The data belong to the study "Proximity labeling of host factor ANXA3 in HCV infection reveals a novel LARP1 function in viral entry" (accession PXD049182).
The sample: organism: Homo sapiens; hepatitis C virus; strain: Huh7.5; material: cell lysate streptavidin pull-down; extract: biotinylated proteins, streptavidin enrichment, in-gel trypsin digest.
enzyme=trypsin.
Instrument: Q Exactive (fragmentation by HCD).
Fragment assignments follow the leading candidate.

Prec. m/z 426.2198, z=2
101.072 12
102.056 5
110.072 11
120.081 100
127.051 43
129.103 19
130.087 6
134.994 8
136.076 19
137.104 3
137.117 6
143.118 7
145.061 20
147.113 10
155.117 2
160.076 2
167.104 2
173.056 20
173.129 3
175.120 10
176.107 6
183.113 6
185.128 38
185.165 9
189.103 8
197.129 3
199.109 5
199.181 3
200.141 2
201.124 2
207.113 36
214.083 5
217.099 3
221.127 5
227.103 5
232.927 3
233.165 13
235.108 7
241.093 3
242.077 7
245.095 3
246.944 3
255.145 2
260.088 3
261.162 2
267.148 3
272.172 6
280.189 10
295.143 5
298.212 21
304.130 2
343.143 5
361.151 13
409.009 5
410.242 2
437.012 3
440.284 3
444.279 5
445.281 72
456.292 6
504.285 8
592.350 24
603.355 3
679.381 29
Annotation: 185.128 = y1+ | 298.212 = y2+ | 445.281 = y3+ | 592.350 = y4+ | 679.381 = y5+ | 173.056 = b2+ | 260.088 = b3+ | 242.077 = b3-H2O+ | 145.061 = a2+ | 207.113 = int(SF-CO) | 217.099 = int(SF-H2O) | 233.165 = int(FI-CO) | 235.108 = int(SF) | 261.162 = int(FI) | 267.148 = int(FF-CO) | 295.143 = int(FF) | 120.081 = Imm-F
Top candidate: GDSFFIR(+10), probability 99%
Modifications: a heavy SILAC label on R7 | Calculated monoisotopic mass: 850.4213 Da | Precursor mass error: +4.4 ppm | Explained intensity: 56% | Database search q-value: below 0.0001 | Protein match: Tight junction protein 2 (TJP2, Q9UDY2) | Position in protein: 604-610 | Residues the ladder does not order: G1-D2